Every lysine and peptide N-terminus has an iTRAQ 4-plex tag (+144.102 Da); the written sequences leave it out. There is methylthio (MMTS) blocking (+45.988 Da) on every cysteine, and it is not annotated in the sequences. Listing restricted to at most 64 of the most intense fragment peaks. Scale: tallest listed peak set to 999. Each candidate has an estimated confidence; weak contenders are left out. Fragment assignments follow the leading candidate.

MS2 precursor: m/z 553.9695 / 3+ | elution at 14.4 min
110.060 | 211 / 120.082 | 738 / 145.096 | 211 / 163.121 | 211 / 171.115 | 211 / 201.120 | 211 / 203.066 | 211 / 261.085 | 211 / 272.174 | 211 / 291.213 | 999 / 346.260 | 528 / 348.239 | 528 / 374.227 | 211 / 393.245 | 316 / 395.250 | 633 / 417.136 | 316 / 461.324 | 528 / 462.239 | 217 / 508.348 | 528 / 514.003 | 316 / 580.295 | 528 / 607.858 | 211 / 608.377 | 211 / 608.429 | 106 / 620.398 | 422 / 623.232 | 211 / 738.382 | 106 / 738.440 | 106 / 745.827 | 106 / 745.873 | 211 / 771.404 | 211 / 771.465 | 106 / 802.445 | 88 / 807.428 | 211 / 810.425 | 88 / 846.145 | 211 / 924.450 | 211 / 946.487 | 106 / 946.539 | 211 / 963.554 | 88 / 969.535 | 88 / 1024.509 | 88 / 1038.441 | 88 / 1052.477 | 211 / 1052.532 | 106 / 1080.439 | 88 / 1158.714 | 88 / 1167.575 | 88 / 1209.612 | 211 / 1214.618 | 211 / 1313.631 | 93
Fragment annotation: 120.082 immonium F; 291.213 y1+; 348.239 y2+; 395.250 b2+; 461.324 y3+; 608.377 y4+; 924.450 b7+; 1024.509 a8+; 1052.532 b8+
Sequence: HIIGEDDQFIGK
ID confidence: confident
Competing matches: none found
Mods: only the fixed ones; Formula: C69[13C]6H118N18[15N]2O22; Theoretical neutral mass: 1658.8872 Da; Explained intensity: 32%; Protein: Triosephosphate isomerase (COLO4_17255, A0A1R3JDK2); Taxon: Corchorus olitorius

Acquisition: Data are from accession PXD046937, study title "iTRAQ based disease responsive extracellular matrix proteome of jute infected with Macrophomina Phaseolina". Derived from Corchorus olitorius. Protein cleavage by trypsin. Acquisition was done on TripleTOF 6600.